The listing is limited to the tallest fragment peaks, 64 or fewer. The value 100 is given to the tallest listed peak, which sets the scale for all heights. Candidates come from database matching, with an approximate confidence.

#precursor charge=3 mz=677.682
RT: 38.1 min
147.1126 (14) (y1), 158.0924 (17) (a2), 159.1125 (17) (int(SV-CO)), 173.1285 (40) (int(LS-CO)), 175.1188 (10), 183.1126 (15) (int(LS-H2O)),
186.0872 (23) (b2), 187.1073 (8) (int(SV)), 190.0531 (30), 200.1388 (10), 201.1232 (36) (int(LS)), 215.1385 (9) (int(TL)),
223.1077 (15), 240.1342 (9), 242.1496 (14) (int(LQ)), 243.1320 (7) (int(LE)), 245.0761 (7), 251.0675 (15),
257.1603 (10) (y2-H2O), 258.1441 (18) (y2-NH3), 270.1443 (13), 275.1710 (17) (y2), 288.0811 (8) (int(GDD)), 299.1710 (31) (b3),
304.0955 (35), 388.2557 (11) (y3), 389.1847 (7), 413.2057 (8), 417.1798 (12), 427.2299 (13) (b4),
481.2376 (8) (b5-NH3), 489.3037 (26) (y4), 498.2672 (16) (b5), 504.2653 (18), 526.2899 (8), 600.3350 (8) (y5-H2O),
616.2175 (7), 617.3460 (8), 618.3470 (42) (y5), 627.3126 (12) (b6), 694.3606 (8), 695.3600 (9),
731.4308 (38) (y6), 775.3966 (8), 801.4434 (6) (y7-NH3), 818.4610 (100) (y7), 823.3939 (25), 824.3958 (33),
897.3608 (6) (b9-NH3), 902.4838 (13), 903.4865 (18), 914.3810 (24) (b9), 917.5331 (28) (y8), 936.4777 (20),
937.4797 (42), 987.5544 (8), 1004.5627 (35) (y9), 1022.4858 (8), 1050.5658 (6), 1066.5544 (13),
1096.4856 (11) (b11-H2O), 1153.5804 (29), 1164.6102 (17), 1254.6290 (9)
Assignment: NALQAEGDDLSVSLETLQK - very strong
Chemical formula: C85H143N23O34
Calculated monoisotopic mass: 2030.0168 Da
Intensity explained: 59%
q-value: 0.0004
Observed mass: 2030.024 Da

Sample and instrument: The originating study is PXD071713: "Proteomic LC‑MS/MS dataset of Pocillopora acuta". Source organism: Pocillopora acuta. The sample: material: whole larvae (pool of 10); time: planula larva. Digestion was done with trypsin. Spectra from Q Exactive HF, fragmentation method HCD.